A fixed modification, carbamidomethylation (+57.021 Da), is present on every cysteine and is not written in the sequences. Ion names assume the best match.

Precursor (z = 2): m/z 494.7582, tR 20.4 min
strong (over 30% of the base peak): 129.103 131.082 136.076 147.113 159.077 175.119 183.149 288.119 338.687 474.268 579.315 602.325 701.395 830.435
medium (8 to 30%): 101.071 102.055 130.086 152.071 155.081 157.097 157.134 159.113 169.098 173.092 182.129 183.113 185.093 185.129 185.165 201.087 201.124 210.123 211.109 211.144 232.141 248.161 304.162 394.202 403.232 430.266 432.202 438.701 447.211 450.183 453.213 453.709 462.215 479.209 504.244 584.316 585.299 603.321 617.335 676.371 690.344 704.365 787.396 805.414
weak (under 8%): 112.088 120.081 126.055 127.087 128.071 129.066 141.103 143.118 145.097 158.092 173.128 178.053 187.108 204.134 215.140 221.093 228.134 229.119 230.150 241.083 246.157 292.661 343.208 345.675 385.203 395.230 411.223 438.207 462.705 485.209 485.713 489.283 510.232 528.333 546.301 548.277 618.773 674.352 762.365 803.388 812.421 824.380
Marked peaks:
  602.325 y_5
  159.077 b_2
  131.082 a_2
  701.395 y_6
  830.435 y_7
  474.268 y_4
  175.119 y_1
  288.119 b_3
  102.055 immonium E
  304.162 y_2
  585.299 y_5-NH3
  403.232 y_3
  101.071 immonium Q
  584.316 y_5-H2O
  812.421 y_7-H2O
  292.661 y_5-H2O++
  158.092 y_1-NH3
  112.088 immonium R-NH3
Matches:
- SAEVQAVER (near certain, 99%)
Monoisotopic mass: 987.4985 Da
Share of listed intensity explained: 35%
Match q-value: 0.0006
Protein: 5-amino-6-(5-phosphoribosylamino)uracil reductase (AXG93_1774s1330, A0A176W314)
Protein positions: 70-78
Taxon: Marchantia polymorpha

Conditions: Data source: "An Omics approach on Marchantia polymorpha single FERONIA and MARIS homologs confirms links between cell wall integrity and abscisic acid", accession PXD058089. The sample was obtained from Marchantia polymorpha. Sample conditions: run type: fraction series; material: thallus with rhizoids; pooled conditions: Tak-1, Tak-2, Mpfer-1, Mpmri-1; extract: strong cation exchange fractionation; fraction: SCX fraction 5. Proteins were cut into peptides with trypsin. These are HCD spectra acquired on Q Exactive Plus.